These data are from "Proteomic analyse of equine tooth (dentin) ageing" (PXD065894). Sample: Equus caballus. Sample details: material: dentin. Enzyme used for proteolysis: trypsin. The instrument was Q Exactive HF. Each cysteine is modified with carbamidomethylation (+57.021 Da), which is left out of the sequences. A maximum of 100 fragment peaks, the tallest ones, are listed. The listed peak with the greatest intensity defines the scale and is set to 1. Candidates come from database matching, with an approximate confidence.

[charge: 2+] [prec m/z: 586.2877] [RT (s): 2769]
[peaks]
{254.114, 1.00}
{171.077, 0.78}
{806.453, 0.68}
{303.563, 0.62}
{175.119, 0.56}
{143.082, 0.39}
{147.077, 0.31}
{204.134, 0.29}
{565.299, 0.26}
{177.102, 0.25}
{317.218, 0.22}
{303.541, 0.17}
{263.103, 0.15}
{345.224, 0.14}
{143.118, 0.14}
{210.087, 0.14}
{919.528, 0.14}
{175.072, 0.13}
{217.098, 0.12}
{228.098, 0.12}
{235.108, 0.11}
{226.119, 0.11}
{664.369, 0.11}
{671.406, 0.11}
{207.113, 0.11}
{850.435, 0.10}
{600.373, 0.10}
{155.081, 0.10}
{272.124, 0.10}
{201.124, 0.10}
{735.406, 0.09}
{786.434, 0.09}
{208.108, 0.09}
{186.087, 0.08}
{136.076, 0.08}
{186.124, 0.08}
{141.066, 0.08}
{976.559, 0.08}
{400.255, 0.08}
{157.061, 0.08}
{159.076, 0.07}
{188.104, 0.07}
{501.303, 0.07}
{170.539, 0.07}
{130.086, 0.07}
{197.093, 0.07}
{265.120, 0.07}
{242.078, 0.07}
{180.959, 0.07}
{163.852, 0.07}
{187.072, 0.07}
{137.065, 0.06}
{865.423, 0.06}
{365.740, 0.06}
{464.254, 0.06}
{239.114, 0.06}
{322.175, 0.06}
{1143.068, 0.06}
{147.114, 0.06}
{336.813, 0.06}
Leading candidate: SSFDAVTM(+15.99)LGK - very strong
Formula: C50H82N12O18S | Theoretical neutral mass: 1170.5591 Da | Error: +1.5 ppm | Backbone bonds with an ion: 9 of 10 | Protein match: Matrix metallopeptidase 20 (MMP20, F7BFH0) | Protein positions: 300-310 | Peptide ends: one end was not made by the enzyme
Annotated peaks: 147.114 y1, 204.134 y2, 317.218 y3, 464.254 y4, 565.299 y5, 664.369 y6, 735.406 y7, 850.435 y8, 175.072 b2, 130.086 y1-NH3, 186.124 y2-H2O, 400.255 y4-CH4SO, 501.303 y5-CH4SO, 600.373 y6-CH4SO, 671.406 y7-CH4SO, 786.434 y8-CH4SO, 157.061 b2-H2O, 147.077 a2